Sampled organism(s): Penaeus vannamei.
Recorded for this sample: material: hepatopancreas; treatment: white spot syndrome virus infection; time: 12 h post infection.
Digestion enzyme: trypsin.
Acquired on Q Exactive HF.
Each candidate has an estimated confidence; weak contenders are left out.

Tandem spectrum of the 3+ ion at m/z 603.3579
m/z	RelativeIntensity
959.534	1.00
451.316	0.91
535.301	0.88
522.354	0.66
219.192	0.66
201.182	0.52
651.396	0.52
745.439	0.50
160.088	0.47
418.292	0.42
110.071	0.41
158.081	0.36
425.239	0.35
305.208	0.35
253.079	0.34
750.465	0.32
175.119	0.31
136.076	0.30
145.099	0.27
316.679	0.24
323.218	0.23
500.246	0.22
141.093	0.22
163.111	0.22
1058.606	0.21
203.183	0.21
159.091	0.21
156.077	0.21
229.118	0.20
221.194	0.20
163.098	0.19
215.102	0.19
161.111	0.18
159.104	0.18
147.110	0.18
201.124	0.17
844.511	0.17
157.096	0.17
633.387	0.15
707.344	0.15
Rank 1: [iTRAQ8plex]-TEPLVDVVEAK[iTRAQ8plex] (confidence 0.99)
Chemical formula: C67[13C]14H138N18[15N]2O25
Matched intensity: 42%
Bonds covered: 8 of 10
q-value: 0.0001
Protein match: type I protein arginine methyltransferase (C7M84_000925, A0A423TV72)
Precursor neutral mass: 1807.052 Da
Cleavage: one end was not made by the enzyme
Interpreted peaks:
- internal PLVD, 425.239
- y1, 451.316
- y2, 522.354
- b2, 535.301
- y3-H2O, 633.387
- y3, 651.396
- b4, 745.439
- y4, 750.465
- b5, 844.511
- b6, 959.534
- b7, 1058.606